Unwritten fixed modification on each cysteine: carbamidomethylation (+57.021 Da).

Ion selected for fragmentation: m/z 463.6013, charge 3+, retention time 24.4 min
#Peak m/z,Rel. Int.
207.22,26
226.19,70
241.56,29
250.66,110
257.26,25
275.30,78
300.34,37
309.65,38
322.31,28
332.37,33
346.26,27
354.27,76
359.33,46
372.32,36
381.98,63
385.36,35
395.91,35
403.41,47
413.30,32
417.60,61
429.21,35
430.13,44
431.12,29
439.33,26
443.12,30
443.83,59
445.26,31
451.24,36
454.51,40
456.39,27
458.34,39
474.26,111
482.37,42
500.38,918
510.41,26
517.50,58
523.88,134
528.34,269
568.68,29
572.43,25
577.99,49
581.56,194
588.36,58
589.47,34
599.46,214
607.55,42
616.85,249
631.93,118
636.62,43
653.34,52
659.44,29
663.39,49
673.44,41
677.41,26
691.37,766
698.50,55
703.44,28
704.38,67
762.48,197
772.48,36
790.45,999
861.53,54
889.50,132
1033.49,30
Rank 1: ERLEYVVPQKK (confidence 99%)
Mods: none | Formula: C63H105N17O18 | Cleavages seen: 6 of 10 | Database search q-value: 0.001 | Stretches of unproven order: E1-E4
Fragment annotation: 275.30 y2+ | 403.41 y3+ | 500.38 y4+ | 250.66 y4++ | 599.46 y5+ | 300.34 y5++ | 698.50 y6+ | 861.53 y7+ | 528.34 b4+ | 691.37 b5+ | 346.26 b5++ | 790.45 b6+ | 395.91 b6++ | 889.50 b7+ | 445.26 b7++ | 257.26 y2-H2O+ | 482.37 y4-H2O+ | 772.48 b6-H2O+ | 762.48 a6+

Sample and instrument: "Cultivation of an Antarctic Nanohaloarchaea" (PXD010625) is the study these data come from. Conditions of this sample: run type: fraction series; organism: Candidatus Nanohaloarchaeum antarcticus with Halorubrum lacusprofundi (enrichment co-culture); material: cells (whole cell protein extract); extract: SDS-PAGE gel slice, in-gel trypsin digest; fraction: gel slice 52-95 kDa. The enzyme used for digestion was trypsin. Data were collected on Orbitrap Fusion Lumos. Fragment masses are of low resolution, good to about 0.5 m/z.